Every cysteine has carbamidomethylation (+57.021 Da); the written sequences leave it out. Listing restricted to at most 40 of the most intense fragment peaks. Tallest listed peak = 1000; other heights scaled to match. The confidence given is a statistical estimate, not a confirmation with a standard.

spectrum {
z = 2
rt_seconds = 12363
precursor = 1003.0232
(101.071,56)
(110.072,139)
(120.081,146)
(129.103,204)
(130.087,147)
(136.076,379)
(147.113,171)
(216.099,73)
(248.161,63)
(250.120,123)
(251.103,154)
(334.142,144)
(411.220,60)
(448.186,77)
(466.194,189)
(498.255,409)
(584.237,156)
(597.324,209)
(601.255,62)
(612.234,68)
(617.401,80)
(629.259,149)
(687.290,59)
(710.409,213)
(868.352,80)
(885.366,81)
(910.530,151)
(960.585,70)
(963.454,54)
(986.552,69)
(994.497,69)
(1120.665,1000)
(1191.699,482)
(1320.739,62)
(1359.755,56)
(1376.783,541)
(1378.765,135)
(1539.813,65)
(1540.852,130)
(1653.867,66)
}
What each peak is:
m/z 147.113: y1
m/z 248.161: y2
m/z 411.220: y3
m/z 498.255: y4
m/z 597.324: y5
m/z 710.409: y6
m/z 910.530: y8
m/z 1120.665: y10
m/z 1191.699: y11
m/z 1376.783: y13
m/z 1653.867: y15
m/z 251.103: b2
m/z 466.194: b4
m/z 629.259: b5
m/z 885.366: b8
m/z 129.103: y1-H2O
m/z 130.087: y1-NH3
m/z 1359.755: y13-NH3
m/z 334.142: b3-H2O
m/z 448.186: b4-H2O
m/z 612.234: b5-NH3
m/z 868.352: b8-NH3
m/z 994.497: parent-NH3²⁺
m/z 216.099: TN internal
m/z 101.071: imm. Q
m/z 136.076: imm. Y
Suggested sequence: YSTNYGQAPLSLLVSYTK
ID confidence: 99%
Mods: none; Formula: C92H141N21O29; Theoretical neutral mass: 2004.0204 Da; Precursor error: +5.7 ppm; Share of listed intensity explained: 80%; Backbone bonds with an ion: 13 of 17; Species: Homo sapiens; Measured neutral mass: 2004.032 Da

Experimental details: The sample was obtained from Homo sapiens. Recorded for this sample: method: Q Exactive, LC-MS/MS. Fragmentation | HCD.